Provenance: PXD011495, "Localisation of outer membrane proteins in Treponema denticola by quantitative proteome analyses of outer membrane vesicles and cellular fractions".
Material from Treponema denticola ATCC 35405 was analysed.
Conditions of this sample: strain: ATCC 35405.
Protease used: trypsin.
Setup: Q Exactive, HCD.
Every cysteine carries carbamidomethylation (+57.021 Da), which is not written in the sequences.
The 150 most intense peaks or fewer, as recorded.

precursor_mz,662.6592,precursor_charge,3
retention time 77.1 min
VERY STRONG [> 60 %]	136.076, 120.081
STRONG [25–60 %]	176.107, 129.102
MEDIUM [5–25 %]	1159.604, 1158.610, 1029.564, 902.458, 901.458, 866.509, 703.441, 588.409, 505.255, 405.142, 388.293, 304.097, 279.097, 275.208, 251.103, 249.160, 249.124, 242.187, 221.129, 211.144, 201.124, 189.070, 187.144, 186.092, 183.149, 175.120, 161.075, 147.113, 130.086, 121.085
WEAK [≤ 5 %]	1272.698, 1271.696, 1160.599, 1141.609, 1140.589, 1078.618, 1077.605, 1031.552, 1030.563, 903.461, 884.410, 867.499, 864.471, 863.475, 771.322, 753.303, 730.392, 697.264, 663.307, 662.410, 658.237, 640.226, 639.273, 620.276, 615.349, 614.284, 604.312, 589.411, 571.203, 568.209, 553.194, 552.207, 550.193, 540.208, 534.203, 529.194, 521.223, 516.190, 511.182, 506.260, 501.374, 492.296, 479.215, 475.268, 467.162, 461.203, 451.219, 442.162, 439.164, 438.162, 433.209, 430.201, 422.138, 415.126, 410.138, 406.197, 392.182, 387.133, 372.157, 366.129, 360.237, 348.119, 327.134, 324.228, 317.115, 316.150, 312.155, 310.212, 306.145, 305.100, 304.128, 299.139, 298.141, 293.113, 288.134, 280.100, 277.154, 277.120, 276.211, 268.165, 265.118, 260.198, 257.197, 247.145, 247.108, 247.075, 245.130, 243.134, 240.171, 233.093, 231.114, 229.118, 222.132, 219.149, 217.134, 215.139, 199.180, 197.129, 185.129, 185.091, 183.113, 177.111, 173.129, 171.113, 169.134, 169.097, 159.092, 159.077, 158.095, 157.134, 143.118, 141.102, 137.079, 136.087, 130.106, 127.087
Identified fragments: 120.081: imm F, 121.085: imm F 13C, 129.102: y1-H2O, 130.086: y1-NH3, 130.106: y1-H2O 13C, 136.076: imm Y, 137.079: imm Y 13C, 147.113: y1, 159.077: internal-TG, 161.075: internal-GM-CO, 173.129: internal-SI-CO, 183.113: internal-SI-H2O, 189.070: internal-GM, 201.124: internal-SI, 215.139: internal-IE-CO, 221.129: a2, 222.132: a2 13C, 231.114: b2-H2O, 242.187: internal-IK, 243.134: internal-IE, 247.075: internal-MD, 249.124: b2, 249.160: internal-YI-CO, 251.103: internal-DY-CO, 257.197: y2-H2O, 265.118: internal-EY-CO, 275.208: y2, 276.211: y2 13C, 277.154: internal-YI, 279.097: internal-DY, 280.100: internal-DY 13C, 288.134: b3-H2O, 293.113: internal-EY, 298.141: internal-DSI-H2O, 299.139: internal-YY-CO, 304.097: internal-GMD, 305.100: internal-GMD 13C, 306.145: b3, 316.150: internal-DSI, 327.134: internal-YY, 348.119: internal-YDS-H2O, 366.129: internal-YDS, 388.293: y3, 392.182: internal-DYI, 405.142: internal-TGMD, 406.197: internal-YIE, 410.138: internal-MDY, 442.162: internal-YYD, 467.162: internal-GMDY, 479.215: internal-YDSI, 501.374: y4, 521.223: internal-DYIE, 529.194: internal-YYDS, 534.203: b5-H2O, 552.207: b5, 571.203: internal-EYYD, 588.409: y5, 589.411: y5 13C, 697.264: b6-H2O, 703.441: y6, 866.509: y7, 1029.564: y8, 1030.563: y8 13C, 1140.589: y9-H2O, 1158.610: y9, 1159.604: y9 13C, 1160.599: y9 13C2, 1271.696: y10, 1272.698: y10 13C
Candidate: FTGMDYIEYYDSIIKK
Confidence: very strong
Modifications: none
Chemical formula: C93H136N18O28S
Matched intensity: 67%
Backbone bonds with an ion: 13 of 15
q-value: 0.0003
Protein's organism: Treponema denticola
Measured neutral mass: 1984.956 Da